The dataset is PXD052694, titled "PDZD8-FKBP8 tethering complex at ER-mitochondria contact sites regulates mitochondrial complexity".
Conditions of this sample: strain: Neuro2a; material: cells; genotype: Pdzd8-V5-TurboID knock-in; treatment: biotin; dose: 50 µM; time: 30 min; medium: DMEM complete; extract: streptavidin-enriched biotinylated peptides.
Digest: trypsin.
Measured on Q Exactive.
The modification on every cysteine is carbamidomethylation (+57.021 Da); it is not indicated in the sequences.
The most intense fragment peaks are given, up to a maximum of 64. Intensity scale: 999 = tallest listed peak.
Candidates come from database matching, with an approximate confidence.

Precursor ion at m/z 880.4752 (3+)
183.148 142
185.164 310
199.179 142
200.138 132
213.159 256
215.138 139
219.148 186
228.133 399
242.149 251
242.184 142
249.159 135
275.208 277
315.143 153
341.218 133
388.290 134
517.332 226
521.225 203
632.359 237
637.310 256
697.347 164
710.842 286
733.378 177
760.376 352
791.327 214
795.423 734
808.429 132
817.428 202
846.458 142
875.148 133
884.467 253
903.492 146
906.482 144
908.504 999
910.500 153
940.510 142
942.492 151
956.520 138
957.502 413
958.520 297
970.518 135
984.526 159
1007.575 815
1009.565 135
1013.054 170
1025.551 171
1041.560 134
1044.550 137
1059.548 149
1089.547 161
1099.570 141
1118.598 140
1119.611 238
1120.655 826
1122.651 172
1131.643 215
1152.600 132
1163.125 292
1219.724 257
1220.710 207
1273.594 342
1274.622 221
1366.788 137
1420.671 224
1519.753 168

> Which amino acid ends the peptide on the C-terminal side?
Lysine (K)

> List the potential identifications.
GAWSNVLRGM[Oxidation]GGAFVLVLYDEIKK
Posterior probability: 99%

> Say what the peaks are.
int VL-CO at 185.164, int VL at 213.159, int IK at 242.184, y2 at 275.208, b3 at 315.143, y3 at 388.290, y4 at 517.332, int LYDE at 521.225, y5 at 632.359, b13++ at 637.310, b14++ at 710.842, b15++ at 760.376, y6 at 795.423, b8 at 884.467, y7 at 908.504, y17++ at 956.520, y8 at 1007.575, y18++ at 1013.054, y20++ at 1119.611, y9 at 1120.655, y21++ at 1163.125, y10 at 1219.724, b13 at 1273.594, y11 at 1366.788, b14 at 1420.671, b15 at 1519.753

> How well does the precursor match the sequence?
The theoretical value, m/z 880.4720, yields a relative error of +3.7 ppm.

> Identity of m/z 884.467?
The ion observed at m/z 884.467 is b8. It represents the first 8 residues (GAWSNVLR), charge 1+.

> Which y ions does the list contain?
y2, y3, y4, y5, y6, y7, y8, y9, y10, y11, y17, y18, y20 and y21.

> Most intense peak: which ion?
The annotation at m/z 908.504 is y7, which stands for the last 7 residues (LYDEIKK), charge 1+.